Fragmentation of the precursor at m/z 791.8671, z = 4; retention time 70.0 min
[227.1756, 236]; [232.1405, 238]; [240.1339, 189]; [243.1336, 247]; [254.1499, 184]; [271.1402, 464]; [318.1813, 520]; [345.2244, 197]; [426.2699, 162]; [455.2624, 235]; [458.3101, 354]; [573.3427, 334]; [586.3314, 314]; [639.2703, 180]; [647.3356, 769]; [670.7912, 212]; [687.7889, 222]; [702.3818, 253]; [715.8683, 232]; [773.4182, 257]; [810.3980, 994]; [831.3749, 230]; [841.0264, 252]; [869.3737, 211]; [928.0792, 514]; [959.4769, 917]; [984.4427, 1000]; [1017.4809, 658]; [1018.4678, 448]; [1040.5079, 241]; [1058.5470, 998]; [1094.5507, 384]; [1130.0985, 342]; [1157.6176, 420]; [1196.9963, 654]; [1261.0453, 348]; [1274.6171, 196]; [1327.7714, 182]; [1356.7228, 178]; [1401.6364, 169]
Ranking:
- NVGIFLKNEDDEEEEEEKDEAEDLLGR: confident
Chemical formula: C132H206N34O56; Theoretical neutral mass: 3163.4317 Da; Share of listed intensity explained: 40%; Backbone bonds with an ion: 13 of 26; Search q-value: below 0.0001; Precursor neutral mass: 3163.439 Da; Order not fixed by the main ion series: N1-V2, I4-L6, N8-E13, E17-K18, D19-E20, G26-R27
Interpreted peaks:
232.1405	y2
345.2244	y3
458.3101	y4
573.3427	y5
702.3818	y6
773.4182	y7
1017.4809	y9
1274.6171	y11
831.3749	y14 2+
1196.9963	y20 2+
1261.0453	y21 2+
841.0264	y21 3+
984.4427	y25 3+
271.1402	b3
1401.6364	b24-H2O 2+
318.1813	int. GIF

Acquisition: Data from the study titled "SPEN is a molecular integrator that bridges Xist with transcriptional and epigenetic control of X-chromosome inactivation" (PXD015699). The sample derives from Mus musculus. Sample details: material: nuclear extract; extract: GFP-trap immunoprecipitate. Protein cleavage by trypsin. Which instrument and fragmentation? Q Exactive HF-X and HCD.